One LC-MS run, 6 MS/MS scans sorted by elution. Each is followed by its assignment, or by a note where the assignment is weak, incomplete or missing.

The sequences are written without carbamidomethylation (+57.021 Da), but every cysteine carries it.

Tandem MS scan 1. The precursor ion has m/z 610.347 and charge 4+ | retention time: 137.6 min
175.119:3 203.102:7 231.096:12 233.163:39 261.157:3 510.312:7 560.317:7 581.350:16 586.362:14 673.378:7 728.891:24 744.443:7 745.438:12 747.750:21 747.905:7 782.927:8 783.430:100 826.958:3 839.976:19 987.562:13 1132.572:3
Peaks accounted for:
- y1, 175.119
- y5, 586.362
- y20+++, 747.750
- b13++, 728.891
- b15++, 826.958
Rank 1: VPPVRLPERDEPAPVAQGLLQR via the M+1 peak - 0.60
Precursor neutral mass: 2437.359 Da (M+1 peak)

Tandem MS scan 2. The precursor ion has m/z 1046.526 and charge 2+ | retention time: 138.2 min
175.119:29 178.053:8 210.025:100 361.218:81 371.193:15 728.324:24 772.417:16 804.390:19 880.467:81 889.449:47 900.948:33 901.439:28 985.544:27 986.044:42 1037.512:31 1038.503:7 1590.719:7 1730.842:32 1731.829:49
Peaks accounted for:
- y1, 175.119
- y3, 361.218
- y7, 880.467
- y15++, 804.390
- y17++, 889.449
- b4, 371.193
- b17, 1730.842
- precursor-NH3++, 1037.512
Rank 1: ALEGIPNVSSGADTRFDSVR via the M+1 peak - 0.90
From protein: Outer membrane ferric siderophore receptor (PP_0267, Q88R67); Residues: 87-106; Precursor neutral mass: 2091.037 Da (M+1 peak)

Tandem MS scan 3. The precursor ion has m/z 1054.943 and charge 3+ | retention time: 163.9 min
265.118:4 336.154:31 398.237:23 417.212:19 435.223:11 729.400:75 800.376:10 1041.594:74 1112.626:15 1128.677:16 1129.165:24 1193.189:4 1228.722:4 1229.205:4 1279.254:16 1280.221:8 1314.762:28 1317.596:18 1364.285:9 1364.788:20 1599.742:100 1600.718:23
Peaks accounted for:
- y22++, 1128.677
- y23++, 1193.189
- y24++, 1228.722
- y25++, 1279.254
- y26++, 1314.762
- y27++, 1364.285
- b2, 265.118
- b3, 336.154
- b4, 435.223
- b4-H2O, 417.212
- y27++ isotope, 1364.788
Rank 1: TYAVVATAEPAQAIAASSKPLPITLTAHLKK via the M+1 peak - 0.90
From protein: Uncharacterized protein (PP_1795, Q88LY1); Residues: 115-145; Precursor neutral mass: 3161.807 Da (M+1 peak)

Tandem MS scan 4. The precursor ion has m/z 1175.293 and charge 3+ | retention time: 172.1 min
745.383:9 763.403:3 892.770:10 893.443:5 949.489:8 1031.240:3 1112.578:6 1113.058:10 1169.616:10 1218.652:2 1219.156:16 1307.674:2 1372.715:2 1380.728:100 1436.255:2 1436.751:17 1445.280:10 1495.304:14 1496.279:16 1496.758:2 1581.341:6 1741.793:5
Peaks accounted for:
- y22++, 1112.578
- y24++, 1218.652
- y27++, 1380.728
- y29++, 1495.304
- b7, 763.403
- y28-NH3++, 1436.255
- b7-H2O, 745.383
- b11-NH3, 1169.616
- y24++ isotope, 1219.156
- y28-NH3++ isotope, 1436.751
Rank 1: YTVGLTQPQVVIINNAGTAHVGEFGGPDKIVEAK via the M+1 peak - 0.60
Precursor neutral mass: 3522.857 Da (M+1 peak)

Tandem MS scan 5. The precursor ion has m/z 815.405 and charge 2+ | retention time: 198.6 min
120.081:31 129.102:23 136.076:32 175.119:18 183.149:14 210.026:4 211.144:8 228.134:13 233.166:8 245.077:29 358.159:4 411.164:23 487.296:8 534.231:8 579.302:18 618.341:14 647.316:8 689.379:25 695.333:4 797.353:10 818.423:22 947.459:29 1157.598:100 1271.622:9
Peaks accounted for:
- y1, 175.119
- y4, 487.296
- y5, 618.341
- y6, 689.379
- y7, 818.423
- y8, 947.459
- y10, 1157.598
- y10++, 579.302
- y11, 1271.622
- b2, 245.077
- b3, 358.159
- int PL-CO, 183.149
- int PL, 211.144
- int LN, 228.134
Rank 1: EDLNPLEEAMALQR via the M+1 peak - 0.99
From protein: Probable chromosome-partitioning protein ParB (parB, P0A151); Residues: 130-143; Precursor neutral mass: 1628.795 Da (M+1 peak)

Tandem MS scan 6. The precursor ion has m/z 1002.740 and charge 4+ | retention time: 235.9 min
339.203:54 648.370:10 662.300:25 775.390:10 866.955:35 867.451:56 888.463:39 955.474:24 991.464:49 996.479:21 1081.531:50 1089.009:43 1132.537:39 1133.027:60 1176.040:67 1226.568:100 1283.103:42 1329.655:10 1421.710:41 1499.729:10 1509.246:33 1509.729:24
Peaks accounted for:
- y18++, 996.479
- y20++, 1089.009
- y21++, 1132.537
- y22++, 1176.040
- y23++, 1226.568
- y24++, 1283.103
- b9, 991.464
- b12, 1329.655
- y28-H2O++, 1499.729
- int PLQ, 339.203
Rank 1: MIVDFGQAEPLQILTSSGQSGNPASAHYRDGLDAWFK via the M+1 peak - 0.55
Precursor neutral mass: 4006.931 Da (M+1 peak)

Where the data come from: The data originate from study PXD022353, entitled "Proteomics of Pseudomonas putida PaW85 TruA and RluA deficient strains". Source species: Pseudomonas putida KT2440. Recorded for this sample: strain: PaW85 (KT2440 isogenic); material: whole cells; genotype: rluA deletion; medium: M9 glucose + casamino acids; time: mid-log phase. The enzyme used for digestion was trypsin. Spectrometer: LTQ Orbitrap XL.